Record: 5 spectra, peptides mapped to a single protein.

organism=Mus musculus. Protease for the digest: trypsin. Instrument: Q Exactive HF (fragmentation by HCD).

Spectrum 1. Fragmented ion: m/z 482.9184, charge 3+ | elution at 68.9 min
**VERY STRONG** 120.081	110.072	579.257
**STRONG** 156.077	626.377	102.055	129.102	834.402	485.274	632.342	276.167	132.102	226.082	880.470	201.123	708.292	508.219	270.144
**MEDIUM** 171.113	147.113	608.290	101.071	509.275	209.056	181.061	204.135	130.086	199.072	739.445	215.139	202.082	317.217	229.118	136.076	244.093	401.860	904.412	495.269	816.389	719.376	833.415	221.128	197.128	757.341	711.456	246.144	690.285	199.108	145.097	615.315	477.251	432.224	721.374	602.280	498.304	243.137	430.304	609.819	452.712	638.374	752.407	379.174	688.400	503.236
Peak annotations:
imm. Q 101.071
imm. E 102.055
a2 201.123
b2 229.118
y2 276.167
b4 498.304
y4 508.219
y5 579.257
y10 2+ 609.819
y6-H2O 690.285
a6 711.456
b6 739.445
First choice: DIRLQLEACETR
ID confidence: 0.99
Further peaks fit a co-eluting peptide: KNELFSNL, charge 2, m/z 482.76; its peaks: y1 132.102, y2 246.144, b4 485.274, b5 632.342, b6 719.376, b7 833.415

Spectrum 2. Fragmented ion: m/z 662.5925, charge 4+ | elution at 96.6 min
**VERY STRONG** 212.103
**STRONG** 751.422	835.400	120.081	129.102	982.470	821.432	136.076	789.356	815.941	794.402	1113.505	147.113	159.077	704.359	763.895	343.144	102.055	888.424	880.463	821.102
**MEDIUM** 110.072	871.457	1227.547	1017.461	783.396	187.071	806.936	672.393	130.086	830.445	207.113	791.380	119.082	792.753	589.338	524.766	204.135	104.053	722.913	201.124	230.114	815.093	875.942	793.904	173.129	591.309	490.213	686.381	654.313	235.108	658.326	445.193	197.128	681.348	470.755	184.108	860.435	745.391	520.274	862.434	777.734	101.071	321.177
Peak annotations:
imm. Q 101.071
imm. E 102.055
imm. M 104.053
y1-H2O 129.102
y1-NH3 130.086
y1 147.113
a2 159.077
b2 187.071
y3 321.177
y5 520.274
y6 591.309
y13 2+ 672.393
y14 2+ 722.913
y15 2+ 751.422
y22 3+ 783.396
b7 789.356
y16-H2O 2+ 806.936
y16 2+ 815.941
y23 3+ 821.102
y23 3+ iso1 821.432
a8 860.435
y17-H2O 2+ 871.457
y17 2+ 880.463
b8 888.424
b9 1017.461
First choice: DALDRSMVEEGTGLRLLEAAAQSSK
ID confidence: 0.99

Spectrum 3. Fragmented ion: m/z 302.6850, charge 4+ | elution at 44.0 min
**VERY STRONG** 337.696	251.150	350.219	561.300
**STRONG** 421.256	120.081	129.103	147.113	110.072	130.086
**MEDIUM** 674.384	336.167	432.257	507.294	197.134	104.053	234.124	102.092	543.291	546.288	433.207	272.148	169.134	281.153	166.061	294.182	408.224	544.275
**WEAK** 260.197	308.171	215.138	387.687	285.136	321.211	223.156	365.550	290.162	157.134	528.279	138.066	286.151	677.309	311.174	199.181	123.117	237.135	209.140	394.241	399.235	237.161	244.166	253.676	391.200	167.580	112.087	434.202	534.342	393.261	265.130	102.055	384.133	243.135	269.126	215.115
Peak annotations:
imm. E 102.055
imm. H 110.072
imm. R-NH3 112.087
y1-H2O 129.103
y1-NH3 130.086
y1 147.113
HV-CO internal 209.140
LE-CO internal 215.138
a2 223.156
HV internal 237.135
LE internal 243.135
b2 251.150
y4-H2O 2+ 272.148
y4 2+ 281.153
ER internal 286.151
HVA internal 308.171
y5 2+ 337.696
b3 350.219
y9 3+ 365.550
a4 393.261
y6 2+ 394.241
LER internal 399.235
b4 421.256
y3 432.257
LERE internal 528.279
b5 534.342
y4-H2O 543.291
y4-NH3 544.275
y4 561.300
y5 674.384
First choice: LHVAILEREK
ID confidence: 0.99

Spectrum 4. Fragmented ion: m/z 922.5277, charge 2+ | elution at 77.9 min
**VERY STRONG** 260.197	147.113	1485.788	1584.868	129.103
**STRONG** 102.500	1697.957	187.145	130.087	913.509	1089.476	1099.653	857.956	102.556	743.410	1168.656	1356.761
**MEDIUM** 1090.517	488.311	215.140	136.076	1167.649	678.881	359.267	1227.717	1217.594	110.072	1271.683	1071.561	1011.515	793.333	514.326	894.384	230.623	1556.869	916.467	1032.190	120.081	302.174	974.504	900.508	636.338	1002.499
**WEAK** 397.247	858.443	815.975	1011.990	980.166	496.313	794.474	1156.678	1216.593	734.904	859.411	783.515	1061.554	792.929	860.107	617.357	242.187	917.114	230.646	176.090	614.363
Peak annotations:
y1-H2O 129.103
y1-NH3 130.087
y1 147.113
a2 187.145
b2 215.140
y2-H2O 242.187
y2 260.197
b3 302.174
y3 359.267
b4-H2O 397.247
y4 488.311
b5-H2O 496.313
b5 514.326
b12 2+ 614.363
y5 617.357
b13 2+ 678.881
b14 2+ 743.410
b7 783.515
b15 2+ 792.929
y9 974.504
y10 1061.554
b10 1099.653
b11 1156.678
b12 1227.717
b13 1356.761
b14 1485.788
a15 1556.869
b15 1584.868
b16 1697.957
First choice: TISLVIRSTQGAEEVLK
ID confidence: 0.99

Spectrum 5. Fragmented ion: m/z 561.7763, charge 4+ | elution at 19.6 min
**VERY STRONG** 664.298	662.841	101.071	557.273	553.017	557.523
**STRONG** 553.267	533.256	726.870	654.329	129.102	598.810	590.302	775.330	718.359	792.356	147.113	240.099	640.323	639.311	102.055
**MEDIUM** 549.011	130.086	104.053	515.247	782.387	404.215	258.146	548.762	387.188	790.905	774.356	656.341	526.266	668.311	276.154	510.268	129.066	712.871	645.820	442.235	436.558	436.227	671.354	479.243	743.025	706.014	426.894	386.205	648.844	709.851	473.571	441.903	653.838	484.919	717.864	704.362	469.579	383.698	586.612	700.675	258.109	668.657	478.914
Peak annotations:
a1 101.071
imm. E 102.055
imm. M 104.053
y1-H2O 129.102
y1-NH3 130.086
y1 147.113
EQ-H2O internal 240.099
EQ internal 258.109
y2-H2O 258.146
y2 276.154
b6-H2O 2+ 383.698
y3-H2O 386.205
y3-NH3 387.188
y3 404.215
b10 3+ 442.235
b11 3+ 484.919
b4-NH3 510.268
y4-H2O 515.247
b8-NH3 2+ 526.266
y4 533.256
precursor-H2O 4+ 557.273
precursor-NH3 4+ 557.523
b9-NH3 2+ 590.302
b9 2+ 598.810
b5-NH3 639.311
b10-H2O 2+ 653.838
b10-NH3 2+ 654.329
b5 656.341
b10 2+ 662.841
y5 664.298
y15 3+ 668.311
y16 3+ 706.014
b11-H2O 2+ 717.864
b11-NH3 2+ 718.359
b11 2+ 726.870
y6-H2O 774.356
y6-NH3 775.330
b12-NH3 2+ 782.387
b12 2+ 790.905
y6 792.356
First choice: QLREEQQRQQQQMEQEK
ID confidence: 0.99

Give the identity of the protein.
Plectin (Plec, Q9QXS1).